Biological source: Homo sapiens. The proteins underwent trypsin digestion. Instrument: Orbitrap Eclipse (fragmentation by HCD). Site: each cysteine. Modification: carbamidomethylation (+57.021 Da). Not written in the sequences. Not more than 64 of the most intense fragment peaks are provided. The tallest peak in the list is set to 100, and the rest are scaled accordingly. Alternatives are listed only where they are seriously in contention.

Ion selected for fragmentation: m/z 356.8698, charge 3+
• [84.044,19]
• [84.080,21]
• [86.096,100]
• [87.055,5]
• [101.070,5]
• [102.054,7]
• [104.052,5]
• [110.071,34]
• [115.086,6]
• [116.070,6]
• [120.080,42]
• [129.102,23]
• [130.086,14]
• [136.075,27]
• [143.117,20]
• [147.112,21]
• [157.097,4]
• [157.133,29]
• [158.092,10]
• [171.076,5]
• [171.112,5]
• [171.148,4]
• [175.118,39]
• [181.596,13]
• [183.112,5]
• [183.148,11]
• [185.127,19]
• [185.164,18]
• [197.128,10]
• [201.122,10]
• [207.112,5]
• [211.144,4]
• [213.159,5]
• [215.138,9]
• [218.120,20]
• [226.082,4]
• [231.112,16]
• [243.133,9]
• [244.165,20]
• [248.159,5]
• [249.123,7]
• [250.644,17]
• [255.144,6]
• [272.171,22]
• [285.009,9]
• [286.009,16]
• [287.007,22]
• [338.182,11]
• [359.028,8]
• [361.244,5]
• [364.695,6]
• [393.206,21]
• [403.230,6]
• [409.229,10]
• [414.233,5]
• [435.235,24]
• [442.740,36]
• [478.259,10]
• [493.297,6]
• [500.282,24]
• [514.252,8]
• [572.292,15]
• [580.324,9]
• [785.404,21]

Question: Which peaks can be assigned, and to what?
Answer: Imm-L/I at 86.096, Imm-H at 110.071, int. VG-CO at 129.102, Imm-Y at 136.075, int. AV-CO at 143.117, int. VG at 157.097, a2 at 157.133, y1-NH3 at 158.092, int. AV at 171.112, y1 at 175.118, b2 at 185.127, y2-NH3 at 255.144, y2 at 272.171, y6++ at 364.695, y7++ at 393.206, y3 at 409.229, y8++ at 442.740, y9++ at 478.259, y4 at 572.292, y7 at 785.404

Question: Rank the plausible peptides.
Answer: LAVGGVYHPR
Chance of being right: 0.99

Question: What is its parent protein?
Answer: Glutathione S-transferase 3, mitochondrial (MGST3, O14880), residues 75 to 84.

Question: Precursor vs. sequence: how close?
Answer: With a calculated m/z of 356.8698, the error comes to 0.0 ppm.

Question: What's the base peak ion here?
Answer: m/z: 86.096 | Ion: Imm-L/I | Description: the immonium ion of leucine or isoleucine